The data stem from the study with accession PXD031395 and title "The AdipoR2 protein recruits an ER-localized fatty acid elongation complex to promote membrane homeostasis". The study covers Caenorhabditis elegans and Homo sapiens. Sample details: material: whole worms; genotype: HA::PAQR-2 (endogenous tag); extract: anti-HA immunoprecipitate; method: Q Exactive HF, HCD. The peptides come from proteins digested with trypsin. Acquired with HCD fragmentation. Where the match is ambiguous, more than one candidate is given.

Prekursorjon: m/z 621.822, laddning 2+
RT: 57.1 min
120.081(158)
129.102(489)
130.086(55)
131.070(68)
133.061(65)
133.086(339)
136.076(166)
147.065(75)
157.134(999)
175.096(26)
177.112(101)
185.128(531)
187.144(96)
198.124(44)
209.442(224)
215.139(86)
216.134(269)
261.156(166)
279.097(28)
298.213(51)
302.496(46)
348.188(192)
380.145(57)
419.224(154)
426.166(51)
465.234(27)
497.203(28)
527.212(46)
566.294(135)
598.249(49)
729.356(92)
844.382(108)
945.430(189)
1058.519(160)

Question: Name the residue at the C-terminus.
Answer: The residue is asparagine (N).

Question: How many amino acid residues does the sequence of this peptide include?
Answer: 11 amino acid residues.

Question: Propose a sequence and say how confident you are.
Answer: AILTDYFASKN
Assignment confidence: confident, 99%
Also possible: -

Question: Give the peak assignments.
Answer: {"y1+": 133.06, "y2+": 261.16, "y3+": 348.19, "y4+": 419.22, "y5+": 566.29, "y6+": 729.36, "y7+": 844.38, "y8+": 945.43, "y9+": 1058.52, "b2+": 185.13, "b3+": 298.21, "a2+": 157.13, "LT-CO internal": 187.14, "SK-H2O internal": 198.12, "LT internal": 215.14, "SK internal": 216.13, "DY internal": 279.10, "TDY internal": 380.15, "DYF internal": 426.17, "DYFA internal": 497.20, "TDYF internal": 527.21, "immonium F": 120.08, "immonium Y": 136.08}

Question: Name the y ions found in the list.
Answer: y1, y2, y3, y4, y5, y6, y7, y8 and y9.

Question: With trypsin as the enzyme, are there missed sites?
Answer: Total missed: 1 (after K10).

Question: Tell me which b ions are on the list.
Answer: b2 and b3.

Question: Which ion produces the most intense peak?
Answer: The ion a2+ gives the peak at m/z 157.134; it corresponds to the first 2 residues (AI), charge 1+, minus CO.